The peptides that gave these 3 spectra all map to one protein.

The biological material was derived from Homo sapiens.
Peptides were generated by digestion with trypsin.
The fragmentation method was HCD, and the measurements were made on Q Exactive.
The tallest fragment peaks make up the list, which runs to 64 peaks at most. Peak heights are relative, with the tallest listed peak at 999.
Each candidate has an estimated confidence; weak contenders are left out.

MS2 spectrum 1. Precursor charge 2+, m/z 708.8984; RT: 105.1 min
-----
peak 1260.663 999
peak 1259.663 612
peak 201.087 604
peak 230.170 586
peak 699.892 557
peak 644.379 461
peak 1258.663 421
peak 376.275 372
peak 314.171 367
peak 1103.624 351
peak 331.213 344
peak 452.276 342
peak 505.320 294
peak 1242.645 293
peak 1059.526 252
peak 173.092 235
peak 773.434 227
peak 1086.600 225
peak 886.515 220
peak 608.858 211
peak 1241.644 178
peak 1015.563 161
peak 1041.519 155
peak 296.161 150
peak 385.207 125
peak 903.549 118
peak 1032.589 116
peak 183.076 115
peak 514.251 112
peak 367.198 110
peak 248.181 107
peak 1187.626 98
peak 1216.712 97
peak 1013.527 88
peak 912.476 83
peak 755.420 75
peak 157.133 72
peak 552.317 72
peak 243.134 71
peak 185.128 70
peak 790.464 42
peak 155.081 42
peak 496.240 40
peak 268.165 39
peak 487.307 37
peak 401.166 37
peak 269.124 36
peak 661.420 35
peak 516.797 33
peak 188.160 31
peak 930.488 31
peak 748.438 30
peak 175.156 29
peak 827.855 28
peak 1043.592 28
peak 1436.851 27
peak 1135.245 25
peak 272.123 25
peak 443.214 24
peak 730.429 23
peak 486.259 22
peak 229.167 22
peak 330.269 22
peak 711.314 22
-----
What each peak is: y1 +K[+229.1629] at 376.275 | y2 +E at 505.320 | y3 +R at 661.420 | y4 +E at 790.464 | y5 +L at 903.549 | y5^2 at 452.276 | y6 +E at 1032.589 | y6^2 at 516.797 | y7 +A at 1103.624 | y7^2 at 552.317 | y8 +I at 1216.712 | y8^2 at 608.858 | y9^2 +A at 644.379 | b2 +EA at 201.087 | b3 +I at 314.171 | b4 +A at 385.207 | b5 +E at 514.251 | b8 +LER at 912.476 | b9 +E at 1041.519 | y2-H2O at 487.307 | y4-NH3 at 773.434 | y5-NH3 at 886.515 | y6-NH3 at 1015.563 | y7-NH3 at 1086.600 | b2-H2O at 183.076 | b3-H2O at 296.161 | b4-H2O at 367.198 | b5-H2O at 496.240 | a2 at 173.092 | a5 at 486.259 | a9 at 1013.527 | precursor-H2O^2 at 699.892 | internal-AI-CO at 157.133 | internal-AI at 185.128 | internal-EL at 243.134 | internal-AELE at 443.214 | whole tag at 230.170
Peptide: EAIAELEREK[+229.1629]
ID confidence: 0.99

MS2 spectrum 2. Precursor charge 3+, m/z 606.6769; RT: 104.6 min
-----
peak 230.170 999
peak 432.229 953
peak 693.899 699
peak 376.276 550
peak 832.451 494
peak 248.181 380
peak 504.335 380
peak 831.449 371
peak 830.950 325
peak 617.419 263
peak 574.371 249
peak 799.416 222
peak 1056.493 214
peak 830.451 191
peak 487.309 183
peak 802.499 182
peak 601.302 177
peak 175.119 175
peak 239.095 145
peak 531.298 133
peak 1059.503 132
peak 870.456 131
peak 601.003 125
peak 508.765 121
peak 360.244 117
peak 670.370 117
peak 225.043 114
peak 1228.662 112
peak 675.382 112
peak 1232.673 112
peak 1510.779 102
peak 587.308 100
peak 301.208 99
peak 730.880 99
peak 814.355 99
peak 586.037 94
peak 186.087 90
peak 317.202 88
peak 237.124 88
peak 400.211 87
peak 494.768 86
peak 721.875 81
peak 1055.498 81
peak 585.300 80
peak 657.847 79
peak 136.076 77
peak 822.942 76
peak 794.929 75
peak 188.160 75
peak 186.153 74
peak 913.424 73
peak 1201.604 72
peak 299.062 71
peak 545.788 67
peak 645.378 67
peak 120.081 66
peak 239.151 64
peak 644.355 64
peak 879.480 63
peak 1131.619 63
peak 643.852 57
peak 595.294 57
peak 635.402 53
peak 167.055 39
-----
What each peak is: y1 +K[+229.1629] at 376.276 | y2 +Q at 504.335 | y3 +L at 617.419 | y5 +GQ at 802.499 | y8 +EAE at 1131.619 | y10^2 +VR at 693.899 | b1 +[+229.1629]-S at 317.202 | b2 +D at 432.229 | b3 +V at 531.298 | b7^2 at 508.765 | b9 +GQ at 1201.604 | b9^2 at 601.302 | b10^2 +L at 657.847 | b11^2 +Q at 721.875 | y2-NH3 at 487.309 | b4-NH3 at 670.370 | b5-NH3 at 799.416 | b5-NH3^2 at 400.211 | b6-NH3 at 870.456 | precursor-NH3^3 at 601.003 | internal-GQ at 186.087 | whole tag at 230.170
Peptide: [+229.1629]-SDVREAEGQLQK[+229.1629]
ID confidence: 0.99

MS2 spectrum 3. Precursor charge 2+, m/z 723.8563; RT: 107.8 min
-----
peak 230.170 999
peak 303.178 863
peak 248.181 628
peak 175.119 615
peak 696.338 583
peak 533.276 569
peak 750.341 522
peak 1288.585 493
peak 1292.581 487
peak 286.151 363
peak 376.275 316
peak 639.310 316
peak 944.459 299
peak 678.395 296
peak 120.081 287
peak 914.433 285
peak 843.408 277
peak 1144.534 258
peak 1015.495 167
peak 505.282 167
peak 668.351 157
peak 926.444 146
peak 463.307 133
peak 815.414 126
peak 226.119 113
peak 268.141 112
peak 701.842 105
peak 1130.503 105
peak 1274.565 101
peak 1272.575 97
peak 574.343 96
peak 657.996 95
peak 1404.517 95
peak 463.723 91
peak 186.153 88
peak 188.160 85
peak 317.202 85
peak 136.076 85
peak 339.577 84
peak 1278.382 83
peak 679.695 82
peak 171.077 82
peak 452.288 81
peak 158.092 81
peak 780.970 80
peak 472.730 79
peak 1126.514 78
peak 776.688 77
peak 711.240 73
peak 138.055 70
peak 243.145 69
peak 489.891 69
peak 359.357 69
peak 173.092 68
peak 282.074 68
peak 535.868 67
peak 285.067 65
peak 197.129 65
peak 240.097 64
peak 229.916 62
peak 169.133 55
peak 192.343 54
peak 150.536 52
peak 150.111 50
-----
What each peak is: y1 +R at 175.119 | y2 +Q at 303.178 | y7 at 914.433 | y9 +SE at 1130.503 | b1 +[+229.1629]-S at 317.202 | b3 +SE at 533.276 | b4 +Y at 696.338 | b5 +F at 843.408 | b6 +T at 944.459 | b7 +A at 1015.495 | b8 +E at 1144.534 | y1-NH3 at 158.092 | y2-NH3 at 286.151 | b6-H2O at 926.444 | b8-H2O at 1126.514 | a3 at 505.282 | a5 at 815.414 | internal-TA at 173.092 | immonium F at 120.081 | immonium Y at 136.076 | whole tag at 230.170
Peptide: [+229.1629]-SSEYFTAEQR
ID confidence: 0.99

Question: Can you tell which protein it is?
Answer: Plectin (PLEC, Q15149).